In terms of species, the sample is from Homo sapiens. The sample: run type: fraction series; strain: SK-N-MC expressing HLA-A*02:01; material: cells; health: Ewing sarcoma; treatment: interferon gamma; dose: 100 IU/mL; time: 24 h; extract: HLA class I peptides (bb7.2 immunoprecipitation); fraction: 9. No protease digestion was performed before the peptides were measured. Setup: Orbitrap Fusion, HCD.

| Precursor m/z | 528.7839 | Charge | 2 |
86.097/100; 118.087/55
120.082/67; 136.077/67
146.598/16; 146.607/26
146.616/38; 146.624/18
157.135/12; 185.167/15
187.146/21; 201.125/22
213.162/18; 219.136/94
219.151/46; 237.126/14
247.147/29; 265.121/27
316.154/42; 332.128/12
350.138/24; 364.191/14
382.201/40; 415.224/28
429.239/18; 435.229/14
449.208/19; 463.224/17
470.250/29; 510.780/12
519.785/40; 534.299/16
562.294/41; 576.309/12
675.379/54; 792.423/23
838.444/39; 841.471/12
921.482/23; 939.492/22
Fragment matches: 118.087 = y1 +V, 219.136 = y2 +T, 382.201 = y3 +Y, 247.147 = b2 +VF, 449.208 = b4 +SD, 562.294 = b5 +I, 675.379 = b6 +I, 838.444 = b7 +Y, 939.492 = b8 +T, 201.125 = y2-H2O, 364.191 = y3-H2O, 792.423 = y7-H2O, 921.482 = b8-H2O, 219.151 = a2, 534.299 = a5, 519.785 = parent-H2O++, 237.126 = int(YT-CO), 265.121 = int(YT), 316.154 = int(SDI), 332.128 = int(FSD-H2O), 350.138 = int(FSD), 429.239 = int(SDII), 463.224 = int(FSDI), 86.097 = Imm-L/I, 120.082 = Imm-F, 136.077 = Imm-Y
Putative IDs:
* VFSDIIYTV	almost certain, 99%
Modifications: none
Monoisotopic mass: 1055.5539 Da
Mass error: -0.6 ppm
Bond coverage: 6 of 8
Measured neutral mass: 1055.553 Da
Residues the ladder does not order: V1-F2, S3-D4